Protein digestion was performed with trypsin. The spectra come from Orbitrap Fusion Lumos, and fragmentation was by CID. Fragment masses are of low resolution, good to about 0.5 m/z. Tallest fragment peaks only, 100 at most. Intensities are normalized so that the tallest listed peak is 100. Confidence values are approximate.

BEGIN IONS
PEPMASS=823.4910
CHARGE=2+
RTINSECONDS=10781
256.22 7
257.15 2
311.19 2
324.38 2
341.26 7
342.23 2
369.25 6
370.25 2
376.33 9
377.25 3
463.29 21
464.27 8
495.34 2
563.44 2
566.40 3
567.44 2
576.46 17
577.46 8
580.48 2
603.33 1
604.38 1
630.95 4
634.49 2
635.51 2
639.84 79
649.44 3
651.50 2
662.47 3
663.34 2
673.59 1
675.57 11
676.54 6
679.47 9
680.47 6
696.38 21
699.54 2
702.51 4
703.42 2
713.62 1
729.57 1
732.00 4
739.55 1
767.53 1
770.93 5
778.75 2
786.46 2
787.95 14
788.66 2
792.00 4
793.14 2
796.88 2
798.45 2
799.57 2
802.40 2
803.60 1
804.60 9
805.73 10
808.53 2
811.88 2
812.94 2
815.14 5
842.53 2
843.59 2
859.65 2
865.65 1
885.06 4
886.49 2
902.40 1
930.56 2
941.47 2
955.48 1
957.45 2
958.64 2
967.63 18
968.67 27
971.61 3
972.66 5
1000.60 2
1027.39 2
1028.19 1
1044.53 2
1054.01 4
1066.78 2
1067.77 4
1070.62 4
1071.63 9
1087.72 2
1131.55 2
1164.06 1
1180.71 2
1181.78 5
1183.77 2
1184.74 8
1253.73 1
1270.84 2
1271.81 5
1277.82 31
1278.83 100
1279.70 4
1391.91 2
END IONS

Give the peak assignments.
b3 256.22
a4 341.26
b4 369.25
b4 M+1 370.25
y1 376.33
y1 M+1 377.25
y2 463.29
y2 M+1 464.27
y3 576.46
y3 M+1 577.46
y9++ 639.84
b7-NH3 662.47
y4 675.57
b7 679.47
y10++ 696.38
y5 804.60
y6 967.63
b9 971.61
b10 1070.62
y9 1277.82

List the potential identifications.
LAALPNVYEVISK[TMT6plex] [firm]

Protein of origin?
DNA replication licensing factor MCM5 (MCM5, P33992), residues 325 to 337.

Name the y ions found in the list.
y1, y2, y3, y4, y5, y6, y9 and y10.

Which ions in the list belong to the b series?
b3, b4, b7, b9 and b10.